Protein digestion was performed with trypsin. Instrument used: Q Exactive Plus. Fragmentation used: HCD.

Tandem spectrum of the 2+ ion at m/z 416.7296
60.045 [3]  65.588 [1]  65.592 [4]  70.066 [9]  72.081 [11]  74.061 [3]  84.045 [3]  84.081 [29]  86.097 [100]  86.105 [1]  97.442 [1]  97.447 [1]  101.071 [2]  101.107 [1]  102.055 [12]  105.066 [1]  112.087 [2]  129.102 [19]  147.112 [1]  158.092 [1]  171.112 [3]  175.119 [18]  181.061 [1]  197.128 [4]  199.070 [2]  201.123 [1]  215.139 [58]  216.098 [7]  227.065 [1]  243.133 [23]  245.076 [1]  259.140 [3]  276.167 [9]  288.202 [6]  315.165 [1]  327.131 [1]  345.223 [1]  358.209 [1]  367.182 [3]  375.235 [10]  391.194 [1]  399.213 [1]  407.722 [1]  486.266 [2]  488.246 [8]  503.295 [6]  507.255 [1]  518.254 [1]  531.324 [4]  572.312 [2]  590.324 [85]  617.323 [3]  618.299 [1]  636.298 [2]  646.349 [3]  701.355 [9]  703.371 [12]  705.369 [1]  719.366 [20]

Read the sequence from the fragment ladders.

The precursor ion at m/z 416.7296 carries charge 2+, so its neutral mass is 831.445 Da.

y series read C-terminus first; origin at water plus a proton (19.018):
y1 175.119: +156.101 = R
y2 276.167: +101.048 = T
y3 375.235: +99.068 = V
y4 503.295: +128.060 = Q
y5 590.324: +87.029 = S
y6 719.366: +129.042 = E
Interval from the last y ion to the full peptide (MH+): 113.09 = L/I

The peptide matched here is LESQVTR; its mass is calculated as 831.445 Da. The ladders do not distinguish L from I.

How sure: 0.99
Explained peaks:
- 60.045: immonium S
- 72.081: immonium V
- 74.061: immonium T
- 84.045: immonium E-H2O
- 86.097: immonium L/I
- 101.071: immonium Q
- 102.055: immonium E
- 112.087: immonium R-NH3
- 158.092: y1-NH3+
- 175.119: y1+
- 201.123: int. VT
- 215.139: a2+
- 216.098: int. SQ
- 243.133: b2+
- 259.140: y2-NH3+
- 276.167: y2+
- 315.165: int. SQV
- 358.209: y3-NH3+
- 375.235: y3+
- 407.722: prec-H2O++
- 486.266: y4-NH3+
- 503.295: y4+
- 572.312: y5-H2O+
- 590.324: y5+
- 701.355: y6-H2O+
- 719.366: y6+